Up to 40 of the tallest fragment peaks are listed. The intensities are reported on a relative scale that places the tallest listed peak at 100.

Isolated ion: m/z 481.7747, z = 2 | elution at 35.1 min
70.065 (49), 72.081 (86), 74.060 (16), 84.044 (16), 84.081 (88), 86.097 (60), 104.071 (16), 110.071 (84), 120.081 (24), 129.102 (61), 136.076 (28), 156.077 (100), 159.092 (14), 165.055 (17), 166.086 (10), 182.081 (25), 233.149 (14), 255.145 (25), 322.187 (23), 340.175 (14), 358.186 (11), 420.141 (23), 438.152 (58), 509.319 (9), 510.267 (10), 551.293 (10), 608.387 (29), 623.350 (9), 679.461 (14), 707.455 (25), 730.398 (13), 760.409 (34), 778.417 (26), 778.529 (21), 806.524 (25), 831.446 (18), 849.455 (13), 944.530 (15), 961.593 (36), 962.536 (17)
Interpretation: LAHLTGHTL
Estimated probability: 99%
Error: +0.3 ppm
Matched intensity: 28%
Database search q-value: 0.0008
Residues the ladder does not order: L4-H7
Fragment annotation: [(233.15, "y2"), (778.42, "y7"), (849.46, "y8"), (322.19, "b3"), (730.40, "b7"), (831.45, "b8"), (510.27, "y5-H2O"), (623.35, "y6-H2O"), (760.41, "y7-H2O"), (962.54, "prec"), (74.06, "imm. T"), (86.10, "imm. L/I"), (110.07, "imm. H")]

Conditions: Organisms in this study: Homo sapiens and Human immunodeficiency virus 1. Sample details: strain: CD4.221-C*12:02; material: B lymphoblastoid cells; treatment: HIV-1 NL4-3 PolV472A infection; genotype: virus Pol V472A mutant; time: 3 days post infection; extract: HLA class I peptides (W6/32 immunoprecipitation); fraction: odd fraction pool. No protease was used to prepare these peptides. MS instrument: Q Exactive HF.